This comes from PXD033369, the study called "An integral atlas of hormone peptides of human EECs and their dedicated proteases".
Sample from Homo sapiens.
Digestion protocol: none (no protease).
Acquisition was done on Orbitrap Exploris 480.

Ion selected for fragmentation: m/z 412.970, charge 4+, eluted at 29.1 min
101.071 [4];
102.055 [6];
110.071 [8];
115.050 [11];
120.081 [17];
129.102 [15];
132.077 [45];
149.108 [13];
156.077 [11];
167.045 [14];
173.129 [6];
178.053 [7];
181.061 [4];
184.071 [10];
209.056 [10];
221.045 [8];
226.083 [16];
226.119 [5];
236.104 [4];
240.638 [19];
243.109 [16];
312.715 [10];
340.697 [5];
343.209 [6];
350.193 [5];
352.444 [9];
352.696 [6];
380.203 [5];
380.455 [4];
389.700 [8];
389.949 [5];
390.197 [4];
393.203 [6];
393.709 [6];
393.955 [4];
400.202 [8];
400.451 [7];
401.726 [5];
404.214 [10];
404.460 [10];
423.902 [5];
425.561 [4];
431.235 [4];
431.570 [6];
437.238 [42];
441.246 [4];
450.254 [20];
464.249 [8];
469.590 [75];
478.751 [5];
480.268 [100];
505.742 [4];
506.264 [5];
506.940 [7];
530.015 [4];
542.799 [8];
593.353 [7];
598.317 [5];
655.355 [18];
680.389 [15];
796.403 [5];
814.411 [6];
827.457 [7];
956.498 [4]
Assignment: NQPPQKEFSIPRAH - confident
Theoretical neutral mass: 1647.8481 Da
Cleavages seen: 9 of 13
Protein match: Retinoic acid-induced protein 3 (GPRC5A, Q8NFJ5)
Position in protein: 328-341
Observed mass: 1647.851 Da
Stretches of unproven order: N1-Q2, P4-Q5, P11-A13
Fragment ions:
101.071 [4] = imm Q;
102.055 [6] = imm E;
110.071 [8] = imm H;
115.050 [11] = ?;
120.081 [17] = imm F;
129.102 [15] = ?;
132.077 [45] = ?;
149.108 [13] = ?;
156.077 [11] = y1;
167.045 [14] = ?;
173.129 [6] = ?;
178.053 [7] = ?;
181.061 [4] = ?;
184.071 [10] = ?;
209.056 [10] = ?;
221.045 [8] = ?;
226.083 [16] = b2-NH3;
226.119 [5] = int(QP);
236.104 [4] = ?;
240.638 [19] = y4^2;
243.109 [16] = b2;
312.715 [10] = ?;
340.697 [5] = y6^2;
343.209 [6] = ?;
350.193 [5] = ?;
352.444 [9] = y12^4;
352.696 [6] = y12^4 13C;
380.203 [5] = ?;
380.455 [4] = ?;
389.700 [8] = ?;
389.949 [5] = ?;
390.197 [4] = ?;
393.203 [6] = ?;
393.709 [6] = ?;
393.955 [4] = ?;
400.202 [8] = ?;
400.451 [7] = ?;
401.726 [5] = ?;
404.214 [10] = ?;
404.460 [10] = ?;
423.902 [5] = ?;
425.561 [4] = ?;
431.235 [4] = ?;
431.570 [6] = ?;
437.238 [42] = y11^3;
441.246 [4] = ?;
450.254 [20] = ?;
464.249 [8] = ?;
469.590 [75] = y12^3;
478.751 [5] = y8^2;
480.268 [100] = y4;
505.742 [4] = ?;
506.264 [5] = ?;
506.940 [7] = ?;
530.015 [4] = ?;
542.799 [8] = y9^2;
593.353 [7] = y5;
598.317 [5] = y10-NH3^2;
655.355 [18] = y11^2;
680.389 [15] = y6;
796.403 [5] = ?;
814.411 [6] = ?;
827.457 [7] = y7;
956.498 [4] = y8